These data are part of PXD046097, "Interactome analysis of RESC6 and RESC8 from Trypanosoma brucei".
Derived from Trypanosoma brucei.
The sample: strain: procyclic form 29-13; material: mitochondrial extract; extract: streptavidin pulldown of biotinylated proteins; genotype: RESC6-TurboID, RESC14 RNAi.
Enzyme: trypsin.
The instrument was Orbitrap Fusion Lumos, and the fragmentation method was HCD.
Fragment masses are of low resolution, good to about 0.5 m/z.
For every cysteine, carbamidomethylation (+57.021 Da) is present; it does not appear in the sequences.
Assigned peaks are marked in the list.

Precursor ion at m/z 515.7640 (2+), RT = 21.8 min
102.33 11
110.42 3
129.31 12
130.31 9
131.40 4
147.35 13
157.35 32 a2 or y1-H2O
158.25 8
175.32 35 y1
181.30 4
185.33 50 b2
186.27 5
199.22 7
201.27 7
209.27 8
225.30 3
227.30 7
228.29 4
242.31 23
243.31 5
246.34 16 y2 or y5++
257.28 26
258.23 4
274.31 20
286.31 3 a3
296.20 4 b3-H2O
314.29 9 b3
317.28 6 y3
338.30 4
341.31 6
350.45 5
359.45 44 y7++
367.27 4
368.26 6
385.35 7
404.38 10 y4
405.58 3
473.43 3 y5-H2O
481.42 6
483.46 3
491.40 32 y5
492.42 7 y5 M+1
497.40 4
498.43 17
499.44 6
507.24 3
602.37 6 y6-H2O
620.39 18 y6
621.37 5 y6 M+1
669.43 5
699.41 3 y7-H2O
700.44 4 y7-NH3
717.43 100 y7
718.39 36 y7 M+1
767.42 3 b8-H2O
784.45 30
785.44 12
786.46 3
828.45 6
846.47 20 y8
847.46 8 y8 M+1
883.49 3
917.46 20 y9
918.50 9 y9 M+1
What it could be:
- IAEPESSAAR - very strong, 99%
Modified residues: none; Chemical formula: C42H71N13O17; Monoisotopic mass: 1029.5091 Da; Intensity explained: 61%; Bond coverage: 8 of 9; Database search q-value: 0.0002; Residues whose order the peaks leave open: none